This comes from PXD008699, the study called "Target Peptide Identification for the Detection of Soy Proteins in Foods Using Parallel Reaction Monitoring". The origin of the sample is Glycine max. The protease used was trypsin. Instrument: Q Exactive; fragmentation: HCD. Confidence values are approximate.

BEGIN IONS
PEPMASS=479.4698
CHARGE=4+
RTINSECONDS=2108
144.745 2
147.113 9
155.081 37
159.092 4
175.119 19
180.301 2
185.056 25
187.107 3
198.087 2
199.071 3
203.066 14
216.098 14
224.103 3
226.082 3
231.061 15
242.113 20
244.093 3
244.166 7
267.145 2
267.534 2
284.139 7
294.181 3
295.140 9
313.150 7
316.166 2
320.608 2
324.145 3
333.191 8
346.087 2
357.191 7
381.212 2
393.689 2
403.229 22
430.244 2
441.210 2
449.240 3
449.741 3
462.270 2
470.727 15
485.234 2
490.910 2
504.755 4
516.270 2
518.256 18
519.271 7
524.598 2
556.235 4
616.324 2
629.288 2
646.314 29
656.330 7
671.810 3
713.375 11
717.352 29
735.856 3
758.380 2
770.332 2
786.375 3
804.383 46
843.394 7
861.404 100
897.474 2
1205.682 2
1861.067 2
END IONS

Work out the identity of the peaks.
147.113 y1; 333.191 y2; 519.271 y3; 656.330 y4; 897.474 y6; 449.240 y6 2+; 671.810 y10 2+; 735.856 y11 2+; 490.910 y11 3+; 231.061 b2; 346.087 b3; 316.166 y2-NH3; 504.755 y7-H2O 2+; 203.066 a2; 159.092 imm. W; 449.741 y6 2+ iso1

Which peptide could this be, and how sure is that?
1. DDDVKNDSELQHWWK (firm, 99%)

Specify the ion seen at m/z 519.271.
At m/z 519.271: y3, corresponding to the last 3 residues (WWK), charge 1+.

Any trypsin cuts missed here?
1, on the C-terminal side of K5.

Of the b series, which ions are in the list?
b2 and b3.